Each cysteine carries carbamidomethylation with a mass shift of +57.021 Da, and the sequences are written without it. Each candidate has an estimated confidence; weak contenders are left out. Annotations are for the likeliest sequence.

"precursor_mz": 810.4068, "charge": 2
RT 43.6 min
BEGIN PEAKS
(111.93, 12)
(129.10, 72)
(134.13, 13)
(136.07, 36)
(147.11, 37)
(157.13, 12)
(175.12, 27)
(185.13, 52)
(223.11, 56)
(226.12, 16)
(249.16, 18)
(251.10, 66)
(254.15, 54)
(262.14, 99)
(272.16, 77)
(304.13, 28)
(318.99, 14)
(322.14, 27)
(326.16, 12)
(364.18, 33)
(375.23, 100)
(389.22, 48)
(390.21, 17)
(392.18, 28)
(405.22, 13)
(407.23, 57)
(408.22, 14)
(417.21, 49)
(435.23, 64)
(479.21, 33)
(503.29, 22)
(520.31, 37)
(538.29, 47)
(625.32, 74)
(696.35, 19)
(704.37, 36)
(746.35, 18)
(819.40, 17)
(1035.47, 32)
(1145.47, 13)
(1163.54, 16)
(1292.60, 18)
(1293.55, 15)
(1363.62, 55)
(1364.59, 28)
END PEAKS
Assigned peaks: 175.12 [y1]; 704.37 [y6]; 819.40 [y7]; 1035.47 [y9]; 1163.54 [y10]; 1363.62 [y12]; 746.35 [y13 2+]
Candidates: {"KKAEQTDDAVEVMR": "90%"}
Error: +0.4 ppm
Intensity explained: 12%
Source protein: DhaL domain-containing protein (SP_0443, A0A0H2UNS2)
Protein positions: 144-157
Organism: Streptococcus pneumoniae

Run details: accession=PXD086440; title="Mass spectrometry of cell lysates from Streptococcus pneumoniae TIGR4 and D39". The study's record names Streptococcus pneumoniae TIGR4 and Streptococcus pneumoniae D39. Digestion enzyme: trypsin. Instrument = Q Exactive HF.